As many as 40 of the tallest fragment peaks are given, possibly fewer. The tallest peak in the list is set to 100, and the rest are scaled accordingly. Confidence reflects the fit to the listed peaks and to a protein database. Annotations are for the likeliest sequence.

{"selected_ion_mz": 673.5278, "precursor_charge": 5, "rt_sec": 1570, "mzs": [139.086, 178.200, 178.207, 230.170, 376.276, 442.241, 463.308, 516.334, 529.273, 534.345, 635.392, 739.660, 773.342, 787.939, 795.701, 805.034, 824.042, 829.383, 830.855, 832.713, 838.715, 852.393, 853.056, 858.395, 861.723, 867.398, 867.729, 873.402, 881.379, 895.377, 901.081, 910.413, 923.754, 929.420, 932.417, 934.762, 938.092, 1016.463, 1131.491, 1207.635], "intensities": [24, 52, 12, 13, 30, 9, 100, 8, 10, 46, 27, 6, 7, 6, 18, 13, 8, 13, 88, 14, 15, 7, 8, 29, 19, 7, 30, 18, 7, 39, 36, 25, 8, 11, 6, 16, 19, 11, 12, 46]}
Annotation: y(1) +K(tmt) 376.276, y(2) +S 463.308, y(3) +A 534.345, y(4) +T 635.392, y(13)^2 787.939, b(4) 442.241, b(5) +S 529.273, b(10) 1016.463, b(11) +D 1131.491, b(14)^2 +REE 773.342, b(15)^2 +D 830.855, b(16)^2 +E 895.377, b(20)^3 739.660, b(22)^3 +PV 805.034, b(23)^3 +T 838.715, b(24)^3 +S 867.729, b(25)^3 +Q 910.413, y(3)-H2O 516.334, intact tag 230.170
Putative IDs: {"GLRDSPSSSEDREEDEPSSRPVTSQTASK(tmt)": 0.99}
Modifications: a TMT 6/10/11-plex tag on K29; Molecular formula: C132[13C]4H224N41[15N]O57; Calculated monoisotopic mass: 3362.6025 Da; Error: +0.0 ppm; Bonds covered: 15 of 28; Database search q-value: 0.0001; Protein match: Torsin-1A-interacting protein 1 (Tor1aip1, Q921T2); Precursor neutral mass: 3362.603 Da

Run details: The sample is from Mus musculus. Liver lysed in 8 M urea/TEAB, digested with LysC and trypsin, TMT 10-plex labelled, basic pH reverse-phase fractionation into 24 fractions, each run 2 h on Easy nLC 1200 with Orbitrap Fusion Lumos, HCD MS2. Sample details: run type: fraction series; material: liver; genotype: Hlcs floxed; time: 24 h fasted; tmt mix: eGFP-injected control and iCre-injected Hlcs liver knockout; fraction: 15. Cleaved with trypsin. The fragmentation method was HCD, and the measurements were made on Orbitrap Fusion Lumos.